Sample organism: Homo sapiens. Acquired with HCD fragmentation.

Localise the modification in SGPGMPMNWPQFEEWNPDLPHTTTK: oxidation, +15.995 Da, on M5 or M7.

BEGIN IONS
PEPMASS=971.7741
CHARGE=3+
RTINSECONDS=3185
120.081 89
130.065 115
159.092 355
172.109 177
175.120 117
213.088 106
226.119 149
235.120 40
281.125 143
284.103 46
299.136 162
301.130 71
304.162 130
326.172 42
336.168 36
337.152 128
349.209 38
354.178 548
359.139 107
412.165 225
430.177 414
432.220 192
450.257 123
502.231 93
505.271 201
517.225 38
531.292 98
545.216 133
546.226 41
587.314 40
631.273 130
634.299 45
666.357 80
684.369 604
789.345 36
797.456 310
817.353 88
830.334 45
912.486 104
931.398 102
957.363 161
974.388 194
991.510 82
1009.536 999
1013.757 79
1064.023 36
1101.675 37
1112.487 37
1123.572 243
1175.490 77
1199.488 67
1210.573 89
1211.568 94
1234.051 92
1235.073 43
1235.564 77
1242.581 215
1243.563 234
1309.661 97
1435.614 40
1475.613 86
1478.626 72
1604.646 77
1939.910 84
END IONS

SGPGMPM(ox)NWPQFEEWNPDLPHTTTK, with M7 as the site. The observation of b5 at 430.177 and y20^2 at 1242.581 is consistent with M7 and inconsistent with M5.

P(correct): 99%
Labelled peaks: 349.209 (y3 +TTK) | 450.257 (y4 +T) | 587.314 (y5 +H) | 684.369 (y6 +P) | 797.456 (y7 +L) | 912.486 (y8 +D) | 1009.536 (y9 +P) | 505.271 (y9^2) | 1123.572 (y10 +N) | 1309.661 (y11 +W) | 1939.910 (y16) | 1242.581 (y20^2) | 299.136 (b4) | 430.177 (b5 +M) | 974.388 (b9) | 1199.488 (b11 +PQ) | 1475.613 (b13 +FE) | 1604.646 (b14 +E) | 666.357 (y6-18) | 991.510 (y9-18) | 1210.573 (y20-64^2) | 1234.051 (y20-17^2) | 281.125 (b4-18) | 412.165 (b5-18) | 957.363 (b9-17) | 213.088 (int(PD)) | 226.119 (int(PQ)) | 235.120 (int(PH)) | 301.130 (int(NW)) | 326.172 (int(PDL)) | 336.168 (int(PHT)) | 359.139 (int(PM(ox)N)) | 502.231 (int(PQFE)) | 545.216 (int(PM(ox)NW)) | 631.273 (int(PQFEE)) | 817.353 (int(PQFEEW)) | 120.081 (F immonium) | 159.092 (W immonium)